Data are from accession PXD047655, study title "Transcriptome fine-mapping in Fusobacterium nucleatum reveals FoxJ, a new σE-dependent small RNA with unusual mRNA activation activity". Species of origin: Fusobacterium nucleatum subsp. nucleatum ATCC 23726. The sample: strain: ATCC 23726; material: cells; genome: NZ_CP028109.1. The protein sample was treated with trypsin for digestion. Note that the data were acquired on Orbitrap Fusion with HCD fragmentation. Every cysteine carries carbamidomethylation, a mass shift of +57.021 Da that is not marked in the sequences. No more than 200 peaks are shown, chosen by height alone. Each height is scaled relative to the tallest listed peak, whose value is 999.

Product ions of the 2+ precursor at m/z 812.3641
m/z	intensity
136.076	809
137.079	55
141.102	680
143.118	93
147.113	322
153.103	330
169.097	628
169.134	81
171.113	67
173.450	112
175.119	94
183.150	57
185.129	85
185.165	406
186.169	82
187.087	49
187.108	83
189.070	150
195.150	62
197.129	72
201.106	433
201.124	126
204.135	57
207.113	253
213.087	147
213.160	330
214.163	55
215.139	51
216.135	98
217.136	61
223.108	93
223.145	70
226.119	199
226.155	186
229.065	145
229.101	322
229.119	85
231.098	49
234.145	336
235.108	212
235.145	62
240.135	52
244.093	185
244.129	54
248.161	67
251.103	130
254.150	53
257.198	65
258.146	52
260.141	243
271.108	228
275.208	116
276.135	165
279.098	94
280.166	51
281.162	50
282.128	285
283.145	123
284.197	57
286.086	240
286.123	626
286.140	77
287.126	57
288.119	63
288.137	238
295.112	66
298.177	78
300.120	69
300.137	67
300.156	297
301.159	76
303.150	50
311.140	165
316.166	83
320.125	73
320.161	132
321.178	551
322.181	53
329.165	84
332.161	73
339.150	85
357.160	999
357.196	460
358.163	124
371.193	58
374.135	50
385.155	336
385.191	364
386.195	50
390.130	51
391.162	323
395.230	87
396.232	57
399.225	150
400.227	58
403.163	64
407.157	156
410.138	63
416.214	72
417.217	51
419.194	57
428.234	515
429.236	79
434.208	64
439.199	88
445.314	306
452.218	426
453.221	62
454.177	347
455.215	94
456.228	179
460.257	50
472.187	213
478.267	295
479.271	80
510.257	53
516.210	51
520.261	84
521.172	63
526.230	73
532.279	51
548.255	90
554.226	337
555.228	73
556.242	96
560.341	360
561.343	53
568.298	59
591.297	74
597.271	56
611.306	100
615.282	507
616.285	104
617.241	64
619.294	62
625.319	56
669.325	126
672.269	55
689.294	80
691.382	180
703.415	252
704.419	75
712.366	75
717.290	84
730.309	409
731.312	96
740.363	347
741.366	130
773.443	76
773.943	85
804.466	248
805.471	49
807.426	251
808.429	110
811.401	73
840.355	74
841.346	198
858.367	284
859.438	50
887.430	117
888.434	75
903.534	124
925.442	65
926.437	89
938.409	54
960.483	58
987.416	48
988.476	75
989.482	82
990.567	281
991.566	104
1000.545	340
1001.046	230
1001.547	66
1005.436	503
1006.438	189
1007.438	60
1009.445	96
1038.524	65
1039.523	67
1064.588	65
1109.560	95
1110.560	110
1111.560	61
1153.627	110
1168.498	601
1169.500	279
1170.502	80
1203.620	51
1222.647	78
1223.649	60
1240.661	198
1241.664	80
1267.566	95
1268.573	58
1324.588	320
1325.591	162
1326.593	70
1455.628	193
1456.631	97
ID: APMGVYFQDYMSSK [near certain, 99%]
Modified residues: none
Calculated monoisotopic mass: 1622.7109 Da
Explained intensity: 45%
Backbone bonds with an ion: 12 of 13
Species: Fusobacterium nucleatum
Order not fixed by the main ion series: A1-P2
Peak identities:
ion	m/z
imm(Y)	136.076
imm(Y) isotope	137.079
a2	141.102
y1	147.113
b2	169.097
y2-H2O	216.135
y2	234.145
b3-H2O	282.128
internal-PMG	286.123
internal-PMG isotope	287.126
internal-MGV	288.137
b3	300.137
internal-GVY	320.161
y3	321.178
y3 isotope	322.181
a4	329.165
b4-H2O	339.150
b4	357.160
b4 isotope	358.163
internal-PMGV	385.191
internal-PMGV isotope	386.195
internal-FQD	391.162
internal-QDY	407.157
internal-DYM	410.138
a5	428.234
a5 isotope	429.236
y4-H2O	434.208
internal-YFQ	439.199
y4	452.218
y4 isotope	453.221
b5	456.228
internal-PMGVY	548.255
internal-YFQD	554.226
internal-YFQD isotope	555.228
a6	591.297
y5-H2O	597.271
y5	615.282
y5 isotope	616.285
b6	619.294
y6	730.309
y6 isotope	731.312
y7-H2O	840.355
y7-NH3	841.346
y7	858.367
y8-H2O	987.416
y8	1005.436
y8 isotope	1006.438
y8 2nd isotope	1007.438
b9	1009.445
y9	1168.498
y9 isotope	1169.500
y9 2nd isotope	1170.502
y10	1267.566
y10 isotope	1268.573
y11	1324.588
y11 isotope	1325.591
y11 2nd isotope	1326.593
y12	1455.628
y12 isotope	1456.631